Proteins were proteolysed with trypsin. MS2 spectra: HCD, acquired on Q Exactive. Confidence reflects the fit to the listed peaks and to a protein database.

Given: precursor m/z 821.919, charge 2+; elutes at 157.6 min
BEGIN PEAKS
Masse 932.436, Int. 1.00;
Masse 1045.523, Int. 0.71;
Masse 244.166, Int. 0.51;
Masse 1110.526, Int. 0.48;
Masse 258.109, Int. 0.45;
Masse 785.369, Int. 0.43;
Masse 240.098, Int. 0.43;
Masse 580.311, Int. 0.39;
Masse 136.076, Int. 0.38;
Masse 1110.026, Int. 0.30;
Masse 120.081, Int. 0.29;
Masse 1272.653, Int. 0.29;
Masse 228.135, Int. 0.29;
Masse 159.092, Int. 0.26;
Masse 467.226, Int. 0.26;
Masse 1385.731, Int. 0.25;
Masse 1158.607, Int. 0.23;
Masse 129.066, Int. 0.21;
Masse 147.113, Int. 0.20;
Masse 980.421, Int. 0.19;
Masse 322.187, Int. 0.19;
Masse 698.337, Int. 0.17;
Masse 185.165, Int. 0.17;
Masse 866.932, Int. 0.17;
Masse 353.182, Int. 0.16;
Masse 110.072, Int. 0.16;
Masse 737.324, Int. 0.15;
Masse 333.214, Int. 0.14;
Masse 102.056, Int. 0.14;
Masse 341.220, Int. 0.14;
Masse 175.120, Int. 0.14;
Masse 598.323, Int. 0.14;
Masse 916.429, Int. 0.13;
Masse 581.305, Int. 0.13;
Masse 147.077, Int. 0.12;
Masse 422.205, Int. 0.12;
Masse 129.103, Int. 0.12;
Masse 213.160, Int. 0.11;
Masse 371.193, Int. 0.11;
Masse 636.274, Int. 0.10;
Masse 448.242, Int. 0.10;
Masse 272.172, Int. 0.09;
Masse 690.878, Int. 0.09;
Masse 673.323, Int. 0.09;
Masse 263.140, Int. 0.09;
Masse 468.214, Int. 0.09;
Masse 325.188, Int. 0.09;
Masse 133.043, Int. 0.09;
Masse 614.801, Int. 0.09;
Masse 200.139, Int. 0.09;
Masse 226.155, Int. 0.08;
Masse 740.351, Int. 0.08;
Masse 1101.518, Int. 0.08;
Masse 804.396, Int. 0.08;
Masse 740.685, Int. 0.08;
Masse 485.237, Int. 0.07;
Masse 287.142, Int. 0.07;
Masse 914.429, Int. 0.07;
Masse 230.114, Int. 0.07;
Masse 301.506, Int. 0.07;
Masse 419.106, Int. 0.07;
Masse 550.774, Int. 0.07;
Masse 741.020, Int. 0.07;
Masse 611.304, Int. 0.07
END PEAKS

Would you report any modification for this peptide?
The answer is no.

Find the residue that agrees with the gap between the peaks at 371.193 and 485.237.
The peaks are 114.044 apart, matching asparagine (N) with residue mass 114.043.

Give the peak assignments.
147.113	y1
333.214	y3
448.242	y4
611.304	y5
698.337	y6
785.369	y7
932.436	y8
1045.523	y9
1158.607	y10
1272.653	y11
1385.731	y12
258.109	b2
371.193	b3
485.237	b4
598.323	b5
129.103	y1-H2O
914.429	y8-H2O
240.098	b2-H2O
353.182	b3-H2O
467.226	b4-H2O
468.214	b4-NH3
580.311	b5-H2O
102.056	a1
230.114	a2
200.139	internal LN-CO
228.135	internal LN
341.220	internal LNL
120.081	immonium F
136.076	immonium Y

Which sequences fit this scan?
EQLNLLFSSYDSVK, 0.99

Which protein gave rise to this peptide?
Prenylcysteine oxidase 1 (PCYOX1, A0A8V0Z6I7, Gallus gallus), residues 413 to 426.

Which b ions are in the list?
b2, b3, b4 and b5.

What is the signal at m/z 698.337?
The ion y6 accounts for m/z 698.337: the last 6 residues (SYDSVK), charge 1+.

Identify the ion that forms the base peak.
For m/z 932.436, the assignment is y8: the last 8 residues (FSSYDSVK), charge 1+.